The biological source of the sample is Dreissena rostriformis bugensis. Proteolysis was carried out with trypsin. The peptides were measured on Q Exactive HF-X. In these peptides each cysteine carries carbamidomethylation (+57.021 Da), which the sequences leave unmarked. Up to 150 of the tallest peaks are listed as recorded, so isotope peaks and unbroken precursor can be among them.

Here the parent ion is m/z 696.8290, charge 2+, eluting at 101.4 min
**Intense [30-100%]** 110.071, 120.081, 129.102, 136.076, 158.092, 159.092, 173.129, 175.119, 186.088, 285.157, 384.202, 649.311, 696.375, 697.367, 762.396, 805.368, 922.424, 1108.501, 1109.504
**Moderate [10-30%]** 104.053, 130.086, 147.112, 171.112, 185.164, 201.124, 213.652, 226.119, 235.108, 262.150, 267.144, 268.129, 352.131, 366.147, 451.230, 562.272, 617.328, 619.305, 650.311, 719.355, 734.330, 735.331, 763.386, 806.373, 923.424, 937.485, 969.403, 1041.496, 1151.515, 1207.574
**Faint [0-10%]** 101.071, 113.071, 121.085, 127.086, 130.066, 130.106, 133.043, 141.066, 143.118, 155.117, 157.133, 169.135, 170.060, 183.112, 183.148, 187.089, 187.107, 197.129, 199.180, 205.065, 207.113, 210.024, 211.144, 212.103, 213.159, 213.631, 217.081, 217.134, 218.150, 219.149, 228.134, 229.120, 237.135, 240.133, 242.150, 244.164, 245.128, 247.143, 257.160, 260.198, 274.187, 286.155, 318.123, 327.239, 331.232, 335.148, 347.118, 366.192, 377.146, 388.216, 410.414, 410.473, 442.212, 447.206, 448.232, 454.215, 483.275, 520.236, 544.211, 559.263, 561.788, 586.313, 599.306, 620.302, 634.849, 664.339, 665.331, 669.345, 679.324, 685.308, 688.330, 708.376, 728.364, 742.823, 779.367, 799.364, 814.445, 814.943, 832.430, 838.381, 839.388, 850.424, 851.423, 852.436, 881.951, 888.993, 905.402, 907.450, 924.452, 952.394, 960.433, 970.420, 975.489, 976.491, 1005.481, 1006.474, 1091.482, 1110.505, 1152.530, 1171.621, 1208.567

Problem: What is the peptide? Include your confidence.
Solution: NAVWCLSNLCR [0.99]

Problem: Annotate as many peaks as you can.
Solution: 133.043 imm C(cam); 158.092 a2; 159.092 imm W; 175.119 y1; 186.088 b2; 187.089 b2 13C; 257.160 a3; 267.144 b3-H2O; 268.129 b3-NH3; 285.157 b3; 318.123 y2-NH3; 335.148 y2; 448.232 y3; 454.215 b4-NH3; 562.272 y4; 649.311 y5; 650.311 y5 13C; 762.396 y6; 905.402 y7-NH3; 922.424 y7; 923.424 y7 13C; 1041.496 b9-NH3; 1091.482 y8-NH3; 1108.501 y8; 1109.504 y8 13C; 1110.505 y8 13C2; 1207.574 y9

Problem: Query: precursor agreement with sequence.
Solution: The mass error is -0.3 ppm, as the calculated m/z is 696.8292.